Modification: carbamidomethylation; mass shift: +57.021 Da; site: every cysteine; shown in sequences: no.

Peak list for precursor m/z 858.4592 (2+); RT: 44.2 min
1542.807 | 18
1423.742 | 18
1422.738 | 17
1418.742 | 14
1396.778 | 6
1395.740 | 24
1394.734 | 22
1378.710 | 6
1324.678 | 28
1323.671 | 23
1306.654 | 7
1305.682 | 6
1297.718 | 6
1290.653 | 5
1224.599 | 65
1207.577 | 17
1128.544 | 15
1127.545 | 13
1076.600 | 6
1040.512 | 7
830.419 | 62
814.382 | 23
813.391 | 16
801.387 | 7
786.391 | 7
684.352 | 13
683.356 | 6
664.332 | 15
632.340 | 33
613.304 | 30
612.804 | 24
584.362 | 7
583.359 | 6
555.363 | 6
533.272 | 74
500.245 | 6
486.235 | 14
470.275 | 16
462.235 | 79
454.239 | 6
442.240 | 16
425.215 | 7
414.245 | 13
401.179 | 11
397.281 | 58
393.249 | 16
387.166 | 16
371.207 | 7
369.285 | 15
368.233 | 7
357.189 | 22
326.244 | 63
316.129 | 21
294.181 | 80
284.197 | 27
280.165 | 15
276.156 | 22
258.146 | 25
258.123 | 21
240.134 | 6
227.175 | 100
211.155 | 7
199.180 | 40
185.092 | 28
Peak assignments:
ion	m/z
y2	294.181
y3	393.249
y9	1076.600
y12	1418.742
b2	185.092
b11	1224.599
b11^2	612.804
b12	1323.671
b13	1422.738
b3-H2O	280.165
b11-NH3	1207.577
b12-NH3	1306.654
a13	1394.734
int RED	401.179
int AIRE	470.275
int REDV	500.245
b11^2 isotope	613.304
b12 isotope	1324.678
a13 isotope	1395.740
b13 isotope	1423.742
Call: PSLNNNAIREDVVFK
Confidence: probable
Elemental formula: C75H122N22O24
Precursor error: +2.1 ppm
Matched intensity: 33%
Bonds covered: 6 of 14
Source protein: EF-hand domain-containing protein (LMXM_15_1340, E9AQC6)
Position in protein: 2-16
Precursor neutral mass: 1714.904 Da
Order not fixed by the main ion series: P1-S2, A7-D11, F14-K15

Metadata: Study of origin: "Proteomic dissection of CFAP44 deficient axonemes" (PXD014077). The analysed material came from Leishmania mexicana MHOM/GT/2001/U1103. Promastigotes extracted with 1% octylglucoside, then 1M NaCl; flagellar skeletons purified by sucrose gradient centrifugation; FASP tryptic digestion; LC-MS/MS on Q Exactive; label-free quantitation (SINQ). Sample conditions: strain: MHOM/GT/2001/U1103 Cas9 T7; material: flagellar skeletons (axonemes) of promastigotes; genotype: parental (Cas9 T7); extract: detergent- and salt-insoluble flagellar skeleton fraction. The peptides result from digestion with trypsin. Recorded with HCD fragmentation (instrument: Q Exactive).